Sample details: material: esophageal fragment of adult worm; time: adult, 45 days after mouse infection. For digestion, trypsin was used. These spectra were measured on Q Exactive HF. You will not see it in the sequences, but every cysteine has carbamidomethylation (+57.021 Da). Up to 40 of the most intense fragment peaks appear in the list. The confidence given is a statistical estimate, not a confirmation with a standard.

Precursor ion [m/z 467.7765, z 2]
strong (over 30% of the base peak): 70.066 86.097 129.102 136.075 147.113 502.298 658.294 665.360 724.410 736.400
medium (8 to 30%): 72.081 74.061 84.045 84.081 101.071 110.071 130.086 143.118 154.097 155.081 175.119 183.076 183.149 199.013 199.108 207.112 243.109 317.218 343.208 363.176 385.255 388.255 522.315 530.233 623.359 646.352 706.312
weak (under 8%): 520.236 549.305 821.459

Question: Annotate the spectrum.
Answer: 175.119 y_1 +R, 385.255 y_3 +PI, 522.315 y_4 +H, 623.359 y_5 +T, 724.410 y_6 +T, 821.459 y_7 +P, 183.149 a_2, 70.066 immonium P, 74.061 immonium T, 86.097 immonium L/I, 110.071 immonium H

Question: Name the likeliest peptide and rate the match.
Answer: LPTTHPIR
Est. probability: 99%
Probably mixed in: QAAYNAGIK (2+), giving 147.113 y_1, 317.218 y_3, 388.255 y_4, 502.298 y_5, 665.360 y_6, 736.400 y_7